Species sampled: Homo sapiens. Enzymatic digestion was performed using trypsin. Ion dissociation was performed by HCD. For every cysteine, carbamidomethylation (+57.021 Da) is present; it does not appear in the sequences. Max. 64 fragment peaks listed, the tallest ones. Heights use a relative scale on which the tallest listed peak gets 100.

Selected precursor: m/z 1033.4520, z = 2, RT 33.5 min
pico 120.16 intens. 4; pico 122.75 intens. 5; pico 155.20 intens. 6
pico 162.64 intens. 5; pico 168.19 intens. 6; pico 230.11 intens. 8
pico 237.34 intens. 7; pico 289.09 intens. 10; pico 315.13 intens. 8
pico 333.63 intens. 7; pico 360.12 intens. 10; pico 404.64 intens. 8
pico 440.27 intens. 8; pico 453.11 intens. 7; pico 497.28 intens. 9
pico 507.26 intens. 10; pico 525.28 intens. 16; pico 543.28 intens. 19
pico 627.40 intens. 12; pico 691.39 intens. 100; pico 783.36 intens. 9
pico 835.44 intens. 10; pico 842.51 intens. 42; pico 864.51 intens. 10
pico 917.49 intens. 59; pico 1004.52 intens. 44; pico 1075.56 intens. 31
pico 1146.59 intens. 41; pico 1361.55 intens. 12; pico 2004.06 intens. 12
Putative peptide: MDAQDCQAAASPEPPGPPAR
Estimated confidence: probable, 90%
Chemical formula: C84H132N26O31S2; Monoisotopic mass: 2064.8993 Da; Intensity explained: 58%; Bond coverage: 7 of 19; Source protein: Protein ABHD12B (ABHD12B, Q7Z5M8); Measured neutral mass: 2064.889 Da; Stretches of unproven order: M1-A8, P12-E13, P17-R20
Peak labels:
pico 120.16 intens. 4 unassigned; pico 122.75 intens. 5 unassigned; pico 155.20 intens. 6 unassigned
pico 162.64 intens. 5 unassigned; pico 168.19 intens. 6 unassigned; pico 230.11 intens. 8 int AAS
pico 237.34 intens. 7 unassigned; pico 289.09 intens. 10 unassigned; pico 315.13 intens. 8 int DAQ
pico 333.63 intens. 7 unassigned; pico 360.12 intens. 10 unassigned; pico 404.64 intens. 8 unassigned
pico 440.27 intens. 8 y4+; pico 453.11 intens. 7 unassigned; pico 497.28 intens. 9 y5+
pico 507.26 intens. 10 unassigned; pico 525.28 intens. 16 unassigned; pico 543.28 intens. 19 unassigned
pico 627.40 intens. 12 unassigned; pico 691.39 intens. 100 y7+; pico 783.36 intens. 9 unassigned
pico 835.44 intens. 10 unassigned; pico 842.51 intens. 42 unassigned; pico 864.51 intens. 10 unassigned
pico 917.49 intens. 59 y9+; pico 1004.52 intens. 44 y10+; pico 1075.56 intens. 31 y11+
pico 1146.59 intens. 41 y12+; pico 1361.55 intens. 12 unassigned; pico 2004.06 intens. 12 unassigned